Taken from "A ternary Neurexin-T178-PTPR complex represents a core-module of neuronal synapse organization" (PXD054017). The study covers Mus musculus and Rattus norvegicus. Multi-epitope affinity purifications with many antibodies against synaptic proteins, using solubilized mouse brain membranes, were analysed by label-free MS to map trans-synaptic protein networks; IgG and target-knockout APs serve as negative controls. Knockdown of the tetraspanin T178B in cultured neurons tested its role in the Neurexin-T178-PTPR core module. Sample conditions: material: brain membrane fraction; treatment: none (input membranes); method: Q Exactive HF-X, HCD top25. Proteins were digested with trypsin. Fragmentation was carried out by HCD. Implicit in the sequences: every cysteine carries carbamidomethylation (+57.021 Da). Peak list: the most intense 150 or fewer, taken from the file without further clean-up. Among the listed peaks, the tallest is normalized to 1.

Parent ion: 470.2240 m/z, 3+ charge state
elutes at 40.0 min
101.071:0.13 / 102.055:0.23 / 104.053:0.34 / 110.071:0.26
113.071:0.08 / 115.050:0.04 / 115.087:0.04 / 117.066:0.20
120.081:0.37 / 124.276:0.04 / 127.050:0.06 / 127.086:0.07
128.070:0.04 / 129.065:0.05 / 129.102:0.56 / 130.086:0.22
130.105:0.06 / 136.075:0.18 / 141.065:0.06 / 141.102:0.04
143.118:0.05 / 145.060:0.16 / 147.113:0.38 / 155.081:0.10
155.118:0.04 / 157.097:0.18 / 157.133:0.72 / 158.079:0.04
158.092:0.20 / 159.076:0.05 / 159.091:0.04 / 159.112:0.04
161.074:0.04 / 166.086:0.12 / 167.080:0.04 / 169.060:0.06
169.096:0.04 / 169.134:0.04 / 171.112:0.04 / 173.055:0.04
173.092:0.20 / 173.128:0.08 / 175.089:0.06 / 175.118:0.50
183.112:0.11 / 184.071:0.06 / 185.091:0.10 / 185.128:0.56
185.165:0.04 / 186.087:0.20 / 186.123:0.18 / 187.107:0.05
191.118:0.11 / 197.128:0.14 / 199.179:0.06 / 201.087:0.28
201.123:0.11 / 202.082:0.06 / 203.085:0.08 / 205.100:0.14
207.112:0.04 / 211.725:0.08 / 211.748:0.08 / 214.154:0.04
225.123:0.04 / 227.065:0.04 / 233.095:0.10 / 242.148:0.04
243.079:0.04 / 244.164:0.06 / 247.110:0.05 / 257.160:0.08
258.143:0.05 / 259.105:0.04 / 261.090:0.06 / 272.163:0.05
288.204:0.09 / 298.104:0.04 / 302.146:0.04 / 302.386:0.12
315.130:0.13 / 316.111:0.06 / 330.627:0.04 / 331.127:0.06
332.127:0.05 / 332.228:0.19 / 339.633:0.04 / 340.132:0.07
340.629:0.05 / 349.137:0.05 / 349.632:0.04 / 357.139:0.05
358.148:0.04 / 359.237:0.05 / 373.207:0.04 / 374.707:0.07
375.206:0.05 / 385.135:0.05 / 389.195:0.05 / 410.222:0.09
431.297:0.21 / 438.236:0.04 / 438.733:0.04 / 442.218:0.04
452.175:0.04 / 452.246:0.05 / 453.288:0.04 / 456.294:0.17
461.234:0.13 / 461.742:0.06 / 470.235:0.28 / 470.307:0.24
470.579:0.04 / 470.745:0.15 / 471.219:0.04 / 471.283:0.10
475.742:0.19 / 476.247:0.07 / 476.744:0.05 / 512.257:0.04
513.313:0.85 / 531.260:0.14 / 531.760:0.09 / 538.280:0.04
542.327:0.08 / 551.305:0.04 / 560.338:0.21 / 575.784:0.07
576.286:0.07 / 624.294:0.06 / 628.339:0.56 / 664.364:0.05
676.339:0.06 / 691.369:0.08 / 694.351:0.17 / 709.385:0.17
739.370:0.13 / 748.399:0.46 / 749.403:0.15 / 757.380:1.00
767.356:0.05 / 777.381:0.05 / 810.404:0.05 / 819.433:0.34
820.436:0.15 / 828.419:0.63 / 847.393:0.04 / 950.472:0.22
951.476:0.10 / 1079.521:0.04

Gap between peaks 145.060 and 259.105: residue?
Observed difference: 114.045. Matching residue: asparagine (N). Residue mass: 114.043.

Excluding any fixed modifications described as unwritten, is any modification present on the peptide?
No, none.

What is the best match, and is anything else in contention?
GSNAEMAGMEVGKK, probability 99%

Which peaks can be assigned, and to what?
102.055 = E immonium | 104.053 = M immonium | 117.066 = a2 | 127.050 = b2-18 | 129.102 = y1-18 | 130.086 = y1-17 | 130.105 = y1-18 13C | 145.060 = b2 | 147.113 = y1 | 259.105 = b3 | 272.163 = y5-17^2 | 315.130 = int(NAE) | 332.127 = int(AEM) | 332.228 = y3 | 374.707 = y7^2 | 375.206 = y7^2 13C | 410.222 = y8^2 | 431.297 = y4 | 475.742 = y9^2 | 476.247 = y9^2 13C | 476.744 = y9^2 13C2 | 531.260 = y10-18^2 | 531.760 = y10-18^2 13C | 542.327 = y5-18 | 560.338 = y5 | 575.784 = y11^2 | 576.286 = y11^2 13C | 624.294 = y12-17^2 | 691.369 = y6 | 748.399 = y7 | 749.403 = y7 13C | 819.433 = y8 | 820.436 = y8 13C | 950.472 = y9 | 951.476 = y9 13C | 1079.521 = y10

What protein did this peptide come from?
Phosphatidylinositol 3,4,5-trisphosphate-dependent Rac exchanger 2 protein (Prex2, Q3LAC4, Mus musculus), residues 614 to 627 (other genes whose proteins hold it: 2).

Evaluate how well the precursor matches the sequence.
Expected m/z 470.2235; deviation +1.1 ppm.